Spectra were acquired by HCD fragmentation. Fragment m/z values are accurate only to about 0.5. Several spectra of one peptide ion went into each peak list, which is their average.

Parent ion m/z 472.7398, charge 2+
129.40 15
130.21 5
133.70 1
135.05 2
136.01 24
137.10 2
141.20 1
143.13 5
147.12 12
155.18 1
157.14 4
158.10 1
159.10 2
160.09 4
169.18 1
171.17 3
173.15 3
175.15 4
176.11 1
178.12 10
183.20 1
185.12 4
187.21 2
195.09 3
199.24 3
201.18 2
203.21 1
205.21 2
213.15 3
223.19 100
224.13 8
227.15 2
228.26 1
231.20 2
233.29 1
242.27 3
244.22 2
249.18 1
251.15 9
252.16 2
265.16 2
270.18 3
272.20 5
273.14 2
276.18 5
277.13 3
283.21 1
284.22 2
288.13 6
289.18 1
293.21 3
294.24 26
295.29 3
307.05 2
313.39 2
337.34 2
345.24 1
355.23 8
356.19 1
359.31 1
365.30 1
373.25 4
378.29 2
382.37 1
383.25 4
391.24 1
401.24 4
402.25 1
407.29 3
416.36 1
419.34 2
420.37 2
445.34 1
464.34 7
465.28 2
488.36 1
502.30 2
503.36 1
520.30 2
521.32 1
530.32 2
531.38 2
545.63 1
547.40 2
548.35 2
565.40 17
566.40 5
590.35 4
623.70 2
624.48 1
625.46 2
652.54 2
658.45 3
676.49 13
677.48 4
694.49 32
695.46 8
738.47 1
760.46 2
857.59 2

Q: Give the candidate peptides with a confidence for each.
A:
1. SYETGIFK (99%)

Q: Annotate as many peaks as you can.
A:
136.01: Imm-Y
147.12: y(1)
223.19: a(2)
251.15: b(2)
276.18: y(2)-H2O
294.24: y(2)
407.29: y(3)
565.40: y(5)
566.40: y(5) M+1
676.49: y(6)-H2O
694.49: y(6)
695.46: y(6) M+1
857.59: y(7)